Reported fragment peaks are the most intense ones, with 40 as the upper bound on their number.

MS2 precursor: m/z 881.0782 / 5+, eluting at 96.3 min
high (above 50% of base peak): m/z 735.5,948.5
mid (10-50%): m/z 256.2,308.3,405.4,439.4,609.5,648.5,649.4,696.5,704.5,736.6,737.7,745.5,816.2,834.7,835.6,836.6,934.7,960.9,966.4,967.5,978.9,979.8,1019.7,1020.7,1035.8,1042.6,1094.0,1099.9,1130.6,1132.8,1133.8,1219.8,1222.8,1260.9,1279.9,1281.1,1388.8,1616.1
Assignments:
y6	648.5
y7	735.5
y8	834.7
y9	948.5
y10	1019.7
y11	1132.8
y12	1279.9
y18^2	966.4
y21^2	1099.9
y24^2	1281.1
b5	609.5
b7	835.6
b8	934.7
b11	1219.8
b17^2	978.9
b26^3	960.9
b6-H2O or y13^2	704.5
b9 or b28-H2O^3	1035.8
y7+i	736.6
y10+i	1020.7
y11+i	1133.8
Matches:
* (+57.02)-LLSHTLLVTLAC(+57.02)HLPNDFTPAVHASLDKFLANVSTVLTSK (long shot)
* LLSH(+57.02)TLLVTLAC(+57.02)HLPNDFTPAVHASLDKFLANVSTVLTSK (long shot)
Measured neutral mass: 4400.355 Da

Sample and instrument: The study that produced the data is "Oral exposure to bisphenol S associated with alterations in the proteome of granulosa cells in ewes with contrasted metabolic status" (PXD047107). organism=Ovis aries. Sample details: strain: Ile-de-France; material: granulosa cells from preovulatory follicles; fraction: gel band 4. Proteins were subjected to digestion with trypsin. The mass spectrometer was LTQ Orbitrap Velos. Fragment m/z values are accurate only to about 0.5.